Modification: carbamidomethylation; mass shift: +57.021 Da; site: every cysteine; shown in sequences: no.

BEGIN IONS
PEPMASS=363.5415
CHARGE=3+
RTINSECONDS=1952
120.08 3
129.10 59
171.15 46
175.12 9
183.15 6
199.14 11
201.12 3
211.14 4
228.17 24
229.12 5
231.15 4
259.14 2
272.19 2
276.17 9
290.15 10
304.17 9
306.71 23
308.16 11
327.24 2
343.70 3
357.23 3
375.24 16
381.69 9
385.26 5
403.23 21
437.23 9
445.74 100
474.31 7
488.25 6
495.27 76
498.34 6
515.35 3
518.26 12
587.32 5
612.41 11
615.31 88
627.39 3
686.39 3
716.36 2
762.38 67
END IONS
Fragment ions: 175.12 y1 +R, 290.15 y2 +D, 403.23 y3 +L, 518.26 y4 +D, 615.31 y5 +P, 308.16 y5^2, 762.38 y6 +F, 381.69 y6^2, 445.74 y7^2 +K, 495.27 y8^2 +V, 199.14 b2 +VV, 327.24 b3 +K, 474.31 b4 +F, 686.39 b6 +PD, 343.70 b6^2, 437.23 y7-NH3^2, 171.15 a2, 201.12 internal-DL-CO, 228.17 internal-VK, 229.12 internal-DL, 276.17 internal-KF, 375.24 internal-VKF, 488.25 internal-KFPD, 120.08 immonium F
Candidates:
1. VVKFPDLDR | firm
Theoretical neutral mass: 1087.6026 Da

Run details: Sample details: run type: standard. Fragmentation type: HCD. Material: synthetic peptides.